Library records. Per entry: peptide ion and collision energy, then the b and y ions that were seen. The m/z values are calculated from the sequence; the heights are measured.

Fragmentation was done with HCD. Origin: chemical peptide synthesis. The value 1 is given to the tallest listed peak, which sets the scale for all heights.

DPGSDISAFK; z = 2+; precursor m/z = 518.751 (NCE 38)
147.113 | 0.521 (y1),
213.087 | 0.402 (b2),
270.108 | 0.159 (b3),
294.181 | 0.695 (y2),
357.140 | 0.346 (b4),
365.218 | 0.318 (y3),
452.250 | 0.662 (y4),
461.237 | 0.264 (y9++),
472.167 | 0.063 (b5),
565.334 | 0.379 (y5),
585.251 | 0.030 (b6),
672.284 | 0.023 (b7),
680.361 | 0.241 (y6),
767.393 | 0.293 (y7),
824.415 | 1.000 (y8),
921.468 | 0.029 (y9)

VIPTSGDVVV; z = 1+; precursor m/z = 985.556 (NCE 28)
213.160 | 0.031 (b2),
217.155 | 0.013 (y2),
310.213 | 0.008 (b3),
316.223 | 0.005 (y3),
411.260 | 0.005 (b4),
498.292 | 0.019 (b5),
555.314 | 0.019 (b6),
575.304 | 0.029 (y6),
670.341 | 0.097 (b7),
676.351 | 0.006 (y7),
769.409 | 0.342 (b8),
773.404 | 1.000 (y8),
868.477 | 0.164 (b9),
886.488 | 0.022 (y9)

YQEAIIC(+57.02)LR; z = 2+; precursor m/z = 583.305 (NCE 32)
175.119 | 0.089 (y1),
281.163 | 0.008 (y4++),
288.203 | 0.046 (y2),
292.129 | 0.567 (b2),
337.705 | 0.008 (y5++),
421.172 | 0.135 (b3),
448.234 | 0.197 (y3),
492.209 | 0.067 (b4),
501.774 | 0.005 (y8++),
561.318 | 0.436 (y4),
605.293 | 0.010 (b5),
674.402 | 0.275 (y5),
718.377 | 0.001 (b6),
745.439 | 0.447 (y6),
874.482 | 1.000 (y7),
1002.540 | 0.042 (y8)

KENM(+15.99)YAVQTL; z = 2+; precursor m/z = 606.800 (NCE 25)
132.102 | 0.216 (y1),
233.150 | 1.000 (y2),
361.208 | 0.197 (y3),
377.165 | 0.213 (b6++),
426.700 | 0.196 (b7++),
460.277 | 0.042 (y4),
490.729 | 0.153 (b8++),
519.223 | 0.068 (b4),
541.253 | 0.547 (b9++),
682.286 | 0.116 (b5),
753.324 | 0.505 (b6),
852.392 | 0.871 (b7),
980.451 | 0.682 (b8),
1081.498 | 0.129 (b9)

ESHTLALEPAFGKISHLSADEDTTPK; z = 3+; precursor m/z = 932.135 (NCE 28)
244.166 | 0.620 (y2),
354.141 | 0.382 (b3),
446.261 | 0.352 (y4),
455.188 | 0.468 (b4),
568.273 | 0.320 (b5),
607.288 | 0.262 (y11++),
639.310 | 0.413 (b6),
752.394 | 0.285 (b7),
881.436 | 0.523 (b8),
957.484 | 1.000 (y18++),
963.427 | 0.329 (y9),
1022.005 | 0.341 (y19++),
1076.511 | 0.309 (y10),
1078.547 | 0.849 (y20++),
1114.066 | 0.733 (y21++),
1170.608 | 0.694 (y22++),
1221.132 | 0.285 (y23++)

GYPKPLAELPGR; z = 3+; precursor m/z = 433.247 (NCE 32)
165.100 | 0.194 (y3++),
175.119 | 0.217 (y1),
221.092 | 0.103 (b2),
221.642 | 0.012 (y4++),
232.140 | 0.087 (y2),
329.193 | 0.946 (y3),
426.751 | 0.236 (y8++),
442.277 | 0.250 (y4),
490.798 | 0.088 (y9++),
533.800 | 0.025 (b10++),
539.324 | 0.071 (y10++),
571.320 | 0.182 (y5),
642.357 | 0.314 (y6),
656.377 | 0.015 (b6),
727.414 | 0.026 (b7),
755.441 | 0.125 (y7),
852.494 | 1.000 (y8),
856.456 | 0.098 (b8)